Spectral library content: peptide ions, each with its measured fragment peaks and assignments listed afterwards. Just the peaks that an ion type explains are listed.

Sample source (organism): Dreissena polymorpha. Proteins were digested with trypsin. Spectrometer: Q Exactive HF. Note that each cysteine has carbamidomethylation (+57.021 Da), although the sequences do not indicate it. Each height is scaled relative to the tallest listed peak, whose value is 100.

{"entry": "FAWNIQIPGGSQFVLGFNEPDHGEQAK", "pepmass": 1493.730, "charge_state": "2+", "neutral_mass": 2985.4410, "peakList": {"242.149": [5, "int. IQ"],"301.129": [14, "int. WN"],"356.194": [7, "int. NIQ"],"405.194": [5, "b3"],"519.234": [20, "b4"],"532.276": [5, "y5"],"542.274": [6, "int. WNIQ"],"604.329": [6, "a5"],"615.292": [14, "b5-NH3"],"632.324": [26, "b5"],"669.328": [23, "y6"],"743.350": [23, "b6-NH3"],"760.376": [17, "b6"],"856.439": [20, "b7-NH3"],"873.465": [12, "b7"],"881.419": [31, "y8"],"1010.451": [5, "y9"],"1057.505": [6, "y20++"],"1124.497": [5, "y10"],"1328.590": [24, "y12"],"1441.647": [21, "y13"],"2016.962": [5, "y19"],"2095.989": [13, "y20-H2O"],"2096.973": [19, "y20-NH3"],"2113.997": [100, "y20"],"2227.069": [5, "y21"]}}
Match confidence: 99%

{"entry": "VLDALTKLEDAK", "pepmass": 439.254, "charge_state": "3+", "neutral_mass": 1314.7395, "peakList": {"129.102": [100, "y1-H2O"],"130.086": [19, "y1-NH3"],"147.113": [38, "y1"],"159.076": [20, "int. DA-CO"],"185.165": [81, "a2"],"187.072": [26, "int. DA"],"200.139": [8, "y2-H2O"],"201.123": [16, "y2-NH3"],"213.159": [14, "b2"],"218.150": [85, "y2"],"229.118": [31, "int. LD"],"230.149": [23, "int. TK"],"300.155": [42, "int. LDA"],"333.175": [7, "y3"],"401.203": [6, "int. DALT"],"462.215": [14, "y4"],"494.787": [7, "y9++"],"552.298": [14, "y10++"],"575.303": [29, "y5"],"703.395": [20, "y6"],"804.449": [39, "y7"],"917.524": [13, "y8"],"988.574": [7, "y9"]}}
Match confidence: 99%

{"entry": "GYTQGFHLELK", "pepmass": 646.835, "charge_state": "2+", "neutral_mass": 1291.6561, "peakList": {"101.071": [17, "imm(Q)"],"110.072": [99, "imm(H)"],"120.081": [61, "imm(F)"],"129.102": [93, "y1-H2O"],"130.087": [31, "y1-NH3"],"136.076": [86, "imm(Y)"],"147.113": [41, "y1"],"193.098": [88, "a2"],"221.093": [29, "b2"],"223.155": [33, "int. HL-CO"],"230.113": [20, "int. TQ"],"251.150": [100, "int. HL"],"260.197": [28, "y2"],"304.128": [13, "b3-H2O"],"322.138": [9, "b3"],"342.156": [15, "int. GFH"],"639.385": [18, "y5"],"843.473": [32, "y7"],"954.504": [16, "y8-NH3"],"1072.569": [8, "y9"]}}
Match confidence: 99%